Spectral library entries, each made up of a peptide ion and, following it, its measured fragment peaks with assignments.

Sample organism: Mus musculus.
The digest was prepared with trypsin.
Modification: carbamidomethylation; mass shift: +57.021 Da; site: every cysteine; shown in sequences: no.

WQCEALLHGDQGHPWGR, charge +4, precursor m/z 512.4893
101.0711,7 = imm. Q
102.0553,9 = imm. E
110.0715,89 = imm. H
120.0809,23
129.0655,12
129.1022,33
130.0649,13
130.0863,9
132.0805,24
133.0422,11 = imm. C(cam)
136.0755,21
143.1171,6
147.1122,11
150.0662,6
157.1330,6
158.0921,7 = y1-NH3
159.0915,95 = imm. W
159.1131,6
167.0922,6
170.0599,100
173.0919,5
175.1188,32 = y1
183.1479,6
187.0861,12
197.1274,11
201.1213,8
204.1122,13
214.1542,5
215.1381,6
223.1552,6
225.0967,13
232.1395,11 = y2
240.1333,10
242.1505,6
251.1482,6
258.1398,41 = y4^2+
262.0848,5
272.0695,12
274.1870,18
290.0792,9
298.1181,15 = b2-NH3
310.1099,6
326.1715,6
361.1148,14 = CEA internal
373.2540,11
382.8428,10 = y10^3+
401.1098,9
410.6986,5 = y7-NH3^2+
414.9101,7
418.2196,18 = y3
419.2151,7 = y7^2+
472.1497,17
482.8006,6
491.3141,41
495.1981,7
505.2315,21 = y9^2+
515.2725,99 = y4
533.2859,19
540.2012,13
546.8263,9
547.3256,9
555.8348,29
573.7617,53 = y10^2+
574.3610,6
574.7566,6
578.6030,5
579.8215,6
589.3444,7
595.7631,5
603.3300,7
612.3808,6
615.2795,17
621.3150,14
622.3554,7
630.3039,13 = y11^2+
632.2539,5
632.8549,12
648.3153,16
651.2859,9
652.3274,6 = y5
656.4044,13
669.3946,7
678.0299,9
686.8375,5 = y12^2+
689.3894,11
696.8871,15
703.4107,8
704.4237,6
709.3508,7 = y6
710.3267,10
722.3615,12 = y13^2+
750.4099,9
784.4016,6
786.8877,6 = y14^2+
818.4495,11
824.3593,12
837.4082,9 = y7
860.5004,9
1009.4487,19 = y9
1192.5094,6 = b10-H2O
Chance of being right: 99%

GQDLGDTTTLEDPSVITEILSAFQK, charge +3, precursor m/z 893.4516
101.0711,21 = imm. Q
102.0552,12 = imm. E
110.0716,14
120.0807,100 = imm. F
129.1018,20 = y1-H2O
130.0866,18 = y1-NH3
136.0754,41
147.1123,44 = y1
159.0915,14
167.0806,20 = PS-H2O internal
169.0604,15 = b2-NH3
170.0597,23
175.1184,13
185.0920,21 = PS internal
186.0867,27 = b2
187.0866,20
194.5473,10
197.1280,21 = TL-H2O internal
201.1231,27 = LS internal
206.7631,11
215.1395,19 = TL internal
227.0983,12
229.8626,10
231.0968,26 = TE internal
257.1591,18 = y2-H2O
258.1441,24 = y2-NH3
266.1494,16 = PSV-H2O internal
275.1713,29 = y2
276.1336,20 = FQ internal
282.1056,14
284.0895,11 = b3-NH3
284.1605,26 = PSV internal
301.1142,49 = b3
301.1467,11
302.1708,20
344.1826,12 = TLE internal
354.1483,12
381.1806,14
386.2040,15 = a4
414.1992,16 = b4
422.2382,35 = y3
425.2291,14
454.6670,11
480.2795,13
484.4255,10
493.2771,48 = y4
500.2179,13
579.3201,17
580.3081,88 = y5
646.3195,31
687.2868,18 = b7
693.3918,65 = y6
718.3592,20
772.4521,15
806.4738,55 = y7
830.4317,17 = y15-NH3^2+
832.4324,17
853.3541,13
871.3985,15
900.5059,14
901.4819,31
935.5136,41 = y8
1002.4741,19 = b10
1025.4736,13
1036.5623,90 = y9
1131.5355,14
1149.6478,59 = y10
1150.6359,17
1199.6638,12
1246.5430,33 = b12
1412.6160,18 = b14-H2O
1432.7712,25
Chance of being right: 99%

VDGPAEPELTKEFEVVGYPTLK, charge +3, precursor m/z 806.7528
101.0714,6
102.0553,7 = imm. E
110.0718,8
120.0808,24 = imm. F
127.0867,15 = GP-CO internal
129.1022,31 = y1-H2O
130.0860,7 = y1-NH3
136.0755,22 = imm. Y
141.1022,9 = PA-CO internal
143.1179,6
147.1131,13 = y1
155.0812,22 = GP internal
159.0914,5
169.0972,25 = PA internal
171.1126,5 = PT-CO internal
175.1188,6
181.0967,9 = PT-H2O internal
187.1076,29 = a2
187.1440,10 = LT-CO internal
199.1077,10 = PT internal
201.1230,8 = EV-CO internal
215.1024,25 = b2
215.1391,5 = LT internal
226.1182,24 = GPA internal
227.1018,23 = EP internal
229.1179,5 = EV internal
230.1500,8 = TK internal
252.0975,9
260.1965,13 = y2
270.1089,12 = DGP internal
272.1240,8 = b3
277.1180,4 = EF internal
288.1374,5
294.1812,6 = PTL-H2O internal
298.1392,18 = PAE internal
302.1733,5 = y5-H2O^2+
312.1918,4 = PTL internal
313.1506,6
323.1346,17
323.1726,6
327.1661,11
333.1914,6
338.1355,5
340.1861,15 = PEL internal
341.1458,12 = DGPA internal
355.1607,23 = GPAE internal
367.1583,5
376.1870,6 = FEV internal
394.2087,5
423.2223,9
440.2872,9 = y4-H2O
441.2327,11 = PELT internal
442.1957,7
452.1741,14
458.2969,71 = y4
470.1859,21
506.2310,5
514.2642,5
524.2391,8
551.2466,6 = b6-H2O
569.2561,9 = b6
569.3320,8 = PELTK internal
611.3138,7
621.3592,13 = y5
678.3816,61 = y6
680.3677,11
698.3732,11 = PELTKE internal
705.3918,6 = y12^2+
732.3932,5
755.9101,5 = y13^2+
774.9086,5
777.4535,48 = y7
812.4587,7 = y14^2+
845.4469,8
876.5221,22 = y8
877.5080,8
916.4995,9 = y16-H2O^2+
922.4519,4
923.4579,6
925.5004,100 = y16^2+
974.4830,15
981.0134,12 = y17-H2O^2+
990.0247,9 = y17^2+
1005.5630,20 = y9
1017.0344,5 = y18-NH3^2+
1025.5298,11 = y18^2+
1053.5248,6
1073.5551,15
1074.0811,5 = y19^2+
1102.5728,14 = y20^2+
1152.6250,20 = y10
1160.1018,12 = y21^2+
1172.6229,9
1229.6364,6
1281.6760,20 = y11
1282.6561,10
1392.7008,12
1409.7614,8 = y12
1510.8168,10 = y13
1849.9908,5 = y16
Chance of being right: 99%

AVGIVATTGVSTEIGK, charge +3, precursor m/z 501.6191
104.0532,13
120.0816,3
127.0862,3
129.1023,20 = y1-H2O
130.0860,7 = y1-NH3
143.1056,7
143.1178,100 = a2
147.1128,8 = y1
151.0235,4
157.0975,4 = VG internal
159.0764,4 = TG internal
169.0342,15
171.0141,5
171.0777,3
171.1128,45 = b2
200.1399,3 = a3
204.1342,17 = y2
216.5457,4
228.1334,7 = b3
242.1153,4
270.1806,15 = VGI internal
272.1606,5 = VAT internal
302.1142,7
311.1697,5
313.2232,10 = a4
316.0757,4
317.2179,21 = y3
318.1290,9 = STE internal
341.2178,11 = b4
424.2569,6
428.2473,5 = y4-H2O
446.2596,5 = y4
499.2858,11
544.6109,4
546.3220,7
547.3069,12 = y5
612.3723,10 = b7
633.3543,6
634.3391,49 = y6
655.4145,4
683.4047,16
690.3760,20
699.3959,4
733.4088,12 = y7
790.4295,18 = y8
821.4194,5
875.9541,4
891.4777,7 = y9
992.5164,6 = y10
1063.5642,6 = y11
Chance of being right: 99%

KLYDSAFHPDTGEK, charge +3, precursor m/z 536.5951
101.0712,3
101.1077,4 = a1
102.0552,9 = imm. E
110.0715,71 = imm. H
112.0760,2
120.0808,19 = imm. F
129.1022,100 = y1-H2O
130.0862,18 = y1-NH3
136.0755,44 = imm. Y
136.0866,4
147.1127,31 = y1
159.0765,3 = SA internal
173.0557,3
175.1188,7
187.1433,2
191.1177,3
197.1290,3
197.1639,12
201.1228,4
204.1340,4
213.0871,4 = PD internal
215.1384,3
224.1753,4 = b2-H2O
225.1591,4 = b2-NH3
242.1854,6 = b2
249.1601,9
251.1017,4 = YD-CO internal
256.0911,3 = DSA-H2O internal
258.1446,7 = y2-H2O
274.1031,3 = DSA internal
279.0969,5 = YD internal
285.1334,4 = FH internal
299.0605,5
299.1364,4
300.0600,5
302.0960,4
302.1106,3
314.1351,3 = PDT internal
323.6541,8 = y6^2+
333.1780,4 = y3
336.1799,2
337.1734,9
348.1182,4 = YDS-H2O internal
350.1486,2
366.1300,5 = YDS internal
392.1855,7 = y7^2+
419.1539,3
421.1714,3 = DSAF internal
422.2400,2
434.2239,24 = y4
443.2006,2 = SAFH internal
500.1992,5 = PDTGE internal
518.2052,3
520.2729,2 = b4
530.9270,4 = precursor-NH3^3+
531.2501,3 = y5-H2O
544.3453,2
544.7512,10 = y10^2+
549.2519,8 = y5
558.2318,4
576.2931,2
584.2401,3
587.7728,2 = b10^2+
590.3121,2
602.2631,10 = y11^2+
623.3189,9
624.3124,3
628.2899,4 = y6-H2O
633.3070,3
646.3027,66 = y6
649.2998,2
655.3834,3
672.3989,2
683.7975,15 = y12^2+
693.2977,3
721.2947,8
722.3858,4
740.3554,5
740.8419,8
747.3583,4
760.3989,2
765.3519,4 = y7-H2O
771.4611,3
783.3630,12 = y7
795.3736,3
796.3798,5
797.4150,3 = a7
798.4147,3
808.3934,3 = b7-NH3
825.4124,8 = b7
834.3944,4
886.4495,2
930.4283,7 = y8
962.4715,5 = b8
1001.4718,2 = y9
1088.5106,5 = y10
1089.4983,2
1203.5186,5 = y11
1204.5341,6
1220.4923,4
Chance of being right: 99%

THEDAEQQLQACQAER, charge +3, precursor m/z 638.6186
101.0713,39 = imm. Q
102.0553,10 = imm. E
110.0717,8 = imm. H
120.0810,5
129.0658,18
129.1022,17
130.0495,5
130.0864,3
131.1175,4
133.0425,4 = imm. C(cam)
136.0755,3
146.0923,4
147.0757,6
147.1120,4
155.0812,3
175.1039,3
175.1189,27 = y1
195.0867,5
197.1276,5
200.1022,4 = QA internal
201.0859,4 = AE internal
201.1224,3
214.1539,4 = QL-CO internal
222.0871,5
229.1178,4
232.0749,3 = AC internal
239.1135,26 = b2
240.0962,21
242.1490,10 = QL internal
257.1239,7 = QQ internal
261.1537,4
272.1706,3
289.0949,4 = CQ internal
304.1617,8 = y2
308.1583,4
323.6324,3 = y5-NH3^2+
328.1364,5
332.1463,5 = y5^2+
333.1272,3 = b6-H2O^2+
342.1345,16 = b6^2+
343.1051,3
350.6461,6
351.1295,4
353.1807,5
360.1307,4 = QAC internal
362.1335,3
368.1548,12 = b3
375.1969,16 = y3
397.1587,5 = b7-H2O^2+
397.6520,3 = b7-NH3^2+
406.1642,21 = b7^2+
410.2262,3
414.6770,7
422.6903,13 = y7-H2O^2+
440.2862,10
444.1659,3
445.2270,3
461.6800,4 = b8-NH3^2+
470.1930,11 = b8^2+
471.1679,3
481.1672,3
483.1819,11 = b4
486.2295,5 = y4-NH3
503.2557,20 = y4
526.2241,5 = a5
526.7327,4 = b9^2+
536.2075,6 = b5-H2O
542.2048,3
543.2573,4 = y9-H2O^2+
554.2192,43 = b5
607.2937,3 = y10-H2O^2+
622.3446,5
630.3052,5
645.2793,3 = y5-H2O
655.2668,6 = a6
663.2880,47 = y5
665.2459,8 = b6-H2O
682.2747,4
683.2621,68 = b6
700.2877,12
717.2997,3 = y6-NH3
734.3234,100 = y6
783.3210,5 = a7
793.3036,6 = b7-H2O
811.3209,31 = b7
828.3445,10
844.3733,9 = y7-H2O
845.3551,26 = y7-NH3
862.3813,92 = y7
864.3742,3
889.4516,4
921.3680,4 = b8-H2O
922.3588,10 = b8-NH3
939.3798,44 = b8
975.4641,40 = y8
1035.4320,3 = b9-NH3
1052.4702,10 = b9
1086.5089,5
1103.5186,7 = y9
1180.5088,4 = b10
Chance of being right: 99%